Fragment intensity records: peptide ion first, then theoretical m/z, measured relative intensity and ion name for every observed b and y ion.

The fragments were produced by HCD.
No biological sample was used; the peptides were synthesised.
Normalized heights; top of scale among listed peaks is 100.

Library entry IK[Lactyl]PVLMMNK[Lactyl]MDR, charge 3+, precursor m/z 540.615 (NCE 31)
175.119[100] <y1>;
290.146[12] <y2>;
311.155[7] <y4 2+>;
314.207[77] <b2>;
368.176[12] <y5 2+>;
411.260[5] <b3>;
421.186[26] <y3>;
499.217[2] <y7 2+>;
500.272[16] <b8 2+>;
510.329[30] <b4>;
600.330[4] <b9 2+>;
621.302[38] <y4>;
623.413[42] <b5>;
653.819[4] <y10 2+>;
735.345[79] <y5>;
754.453[18] <b6>;
866.386[70] <y6>;
997.426[4] <y7>;
999.537[2] <b8>;
1110.510[12] <y8>

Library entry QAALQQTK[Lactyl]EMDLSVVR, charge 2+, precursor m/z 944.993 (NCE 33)
175.119[49] <y1>;
200.103[57] <b2>;
271.140[80] <b3>;
274.187[18] <y2>;
373.256[12] <y3>;
384.224[19] <b4>;
460.288[35] <y4>;
471.256[2] <b8 2+>;
512.283[8] <b5>;
573.372[75] <y5>;
640.341[4] <b6>;
688.399[29] <y6>;
819.439[42] <y7>;
948.482[66] <y8>;
1148.598[59] <y9>;
1249.646[100] <y10>;
1377.704[69] <y11>;
1505.763[57] <y12>;
1618.847[21] <y13>;
1689.884[16] <y14>

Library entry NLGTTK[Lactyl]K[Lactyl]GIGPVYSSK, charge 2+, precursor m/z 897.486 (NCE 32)
147.113[54] <y1>;
228.134[59] <b2>;
234.145[41] <y2>;
285.156[27] <b3>;
321.177[58] <y3>;
386.203[7] <b4>;
454.248[3] <y9 2+>;
484.240[59] <y4>;
487.251[25] <b5>;
529.298[6] <b9 2+>;
680.361[19] <y6>;
687.367[16] <b6>;
737.383[62] <y7>;
840.464[12] <y15 2+>;
850.467[25] <y8>;
887.483[10] <b7>;
907.488[100] <y9>;
944.505[14] <b8>;
1107.604[65] <y10>;
1307.721[18] <y11>;
1310.731[6] <b12>;
1408.768[33] <y12>;
1509.816[6] <y13>;
1566.837[14] <y14>

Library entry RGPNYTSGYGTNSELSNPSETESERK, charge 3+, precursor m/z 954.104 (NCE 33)
147.113[7] <y1>;
303.214[8] <y2>;
425.226[6] <b4>;
498.730[4] <b9 2+>;
519.289[11] <y4>;
531.757[40] <y9 2+>;
577.765[3] <b11 2+>;
588.289[10] <b5>;
588.778[5] <y10 2+>;
632.294[5] <y11 2+>;
648.331[4] <y5>;
678.302[23] <b13 2+>;
688.836[5] <y12 2+>;
689.337[17] <b6>;
742.824[4] <b14 2+>;
749.379[19] <y6>;
776.369[13] <b7>;
799.366[6] <b15 2+>;
833.390[21] <b8>;
842.882[4] <b16 2+>;
878.421[11] <y7>;
948.430[10] <b18 2+>;
965.453[18] <y8>;
996.453[36] <b9>;
1053.475[22] <b10>;
1062.506[100] <y9>;
1154.522[17] <b11>;
1176.549[27] <y10>;
1263.581[48] <y11>;
1268.565[16] <b12>;
1355.597[4] <b13>;
1376.665[17] <y12>;
1484.640[23] <b14>;
1505.708[5] <y13>;
1592.740[7] <y14>;
1597.724[6] <b15>;
1684.756[4] <b16>;
1798.799[7] <b17>

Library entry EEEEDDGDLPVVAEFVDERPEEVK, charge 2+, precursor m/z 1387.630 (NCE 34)
259.092[44] <b2>;
388.135[28] <b3>;
601.319[22] <y5>;
757.420[17] <y6>;
886.463[91] <y7>;
919.280[23] <b8>;
1001.490[25] <y8>;
1032.364[16] <b9>;
1100.558[25] <y9>;
1247.627[43] <y10>;
1376.669[31] <y11>;
1447.706[65] <y12>;
1546.775[45] <y13>;
1742.896[100] <y15>